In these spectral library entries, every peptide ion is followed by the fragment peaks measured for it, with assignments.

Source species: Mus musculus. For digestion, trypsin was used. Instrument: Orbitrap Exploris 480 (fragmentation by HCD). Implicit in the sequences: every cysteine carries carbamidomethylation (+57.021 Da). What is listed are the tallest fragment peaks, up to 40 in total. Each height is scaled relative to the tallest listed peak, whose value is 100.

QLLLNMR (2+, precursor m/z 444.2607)
110.071 8
120.081 14
129.066 13
129.102 16
130.086 10
136.076 30
147.113 17
173.128 9
175.119 43 y1+
185.165 17
187.108 9
196.145 37
197.129 66
199.180 17
201.124 11
214.155 25 a2+
215.139 26
224.139 19 b2-H2O+
225.123 12 b2-NH3+
230.114 9
242.151 11 b2+
261.156 7
288.203 17
306.160 13 y2+
338.206 10 b3-NH3+
401.288 13
417.221 17
420.202 48 y3+
435.255 85 precursor-H2O++
497.253 9
516.319 20
530.307 8
533.286 67 y4+
627.348 17
645.357 45
646.370 100 y5+
660.396 9
674.384 10
676.377 10
759.453 12 y6+
Estimated probability: 99%

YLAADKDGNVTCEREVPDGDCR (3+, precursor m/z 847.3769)
129.102 5
136.076 17 imm(Y)
175.119 7 y1+
212.081 5
212.107 7
249.160 33 a2+
255.146 14
272.172 15
277.155 30 b2+
335.150 51 y2+
343.210 100
348.194 15 b3+
458.236 73
507.198 16 y4+
534.256 5 b5+
577.227 8
630.292 4
719.286 7 y6+
731.647 12 y19+++
755.328 37 y20+++
777.383 6 b7+
793.020 14 y21+++
793.354 24 y21+++ M+1
803.402 4
806.368 4
813.353 10
830.383 19
831.361 26
841.389 4 precursor-H2O+++
841.710 5 precursor-NH3+++
879.382 4
882.378 19 y15++
939.891 31 y16++
1003.938 17 y17++
1017.472 11 b18++
1061.445 20 y18++
1096.977 19 y19++
1103.499 25 y9+
1132.496 33 y20++
1930.832 4
Estimated probability: 99%

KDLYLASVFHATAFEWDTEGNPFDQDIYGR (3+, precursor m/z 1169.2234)
110.071 11 imm(H)
129.102 17
232.139 16 y2+
395.204 16 y3+
508.286 11 y4+
520.273 11 b4+
555.766 25 y9++
623.321 15 y5+
709.875 15
751.373 26 y6+
782.906 12 b14++
847.438 22 b15++
847.932 26 b15++ M+1
866.409 22 y7+
986.497 24
997.983 22 b17++
1013.466 13 y8+
1037.558 12 b9+
1110.521 100 y9+
1113.527 22
1141.539 13 b20++
1142.538 14
1163.542 18 precursor-NH3+++
1174.575 17
1190.549 13
1198.567 27 b21++
1224.562 15 y10+
1245.595 12
1281.593 46 y11+
1380.172 37
1380.667 70
1410.636 15 y12+
1511.675 21 y13+
1565.793 12
1566.790 13
1567.762 17
1568.242 14
1626.724 17 y14+
1627.700 11
3110.766 12
Estimated probability: 99%

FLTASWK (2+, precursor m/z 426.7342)
110.071 11
120.081 100 imm(F)
129.102 5 y1-H2O+
130.087 3 y1-NH3+
147.113 8 y1+
153.066 3
159.092 10 imm(W)
167.082 12
171.077 3
175.119 9
187.108 2
199.072 3
214.102 3
233.165 58 a2+
251.151 4
260.124 3 internal TAS
261.160 12 b2+
274.119 3 internal SW
288.203 6
300.180 3
333.192 10 y2+
359.241 5
411.551 3
417.698 15
420.223 22 y3+
421.261 6
474.268 6
491.264 9 y4+
532.281 7
536.288 3
574.299 3 y5-H2O+
589.294 11
592.309 69 y5+
599.357 7
602.291 4
687.378 8 y6-H2O+
702.377 12
705.396 17 y6+
706.390 4
839.436 2
Estimated probability: 99%

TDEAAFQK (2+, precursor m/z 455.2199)
120.081 18 imm(F)
129.066 24
129.102 20 y1-H2O+
130.086 10 y1-NH3+
145.061 6
145.097 14
147.113 23 y1+
171.076 53
171.149 12
173.056 8
189.087 67 a2+
199.071 10 b2-H2O+
217.082 100 b2+
240.135 6
245.076 13 internal DE
248.161 5
257.161 12 y2-H2O+
258.144 23 y2-NH3+
272.123 9 internal EAA
275.172 24 y2+
276.136 15 internal FQ
316.113 8 internal DEA
328.113 8 b3-H2O+
346.125 18 b3+
347.172 5 internal AFQ
387.145 7
417.163 6 b4+
422.240 33 y3+
493.277 41 y4+
547.270 5
564.315 60 y5+
675.346 18 y6-H2O+
676.335 9 y6-NH3+
693.357 85 y6+
712.325 21
753.386 5
790.373 5 y7-H2O+
791.367 6
808.383 58 y7+
810.400 27
Estimated probability: 99%

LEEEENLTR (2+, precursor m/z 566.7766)
110.071 3
129.102 7
175.119 11 y1+
186.087 4
199.181 65
215.139 14 a2+
227.175 24
243.134 9 b2+
276.167 3 y2+
298.213 3
304.160 3
403.236 3
435.700 3
436.202 3
503.294 3 y4+
504.281 7
506.256 6
557.799 3
558.783 3
599.807 7
605.323 7
632.336 5 y5+
636.333 4
719.368 9
720.371 11
761.379 8 y6+
798.488 6
816.399 2
817.388 3
833.411 12
834.414 21
872.413 3 y7-H2O+
887.430 7
888.428 10
890.421 27 y7+
904.448 43
905.451 100
1001.492 3
1018.532 6
1019.466 9 y8+
Estimated probability: 99%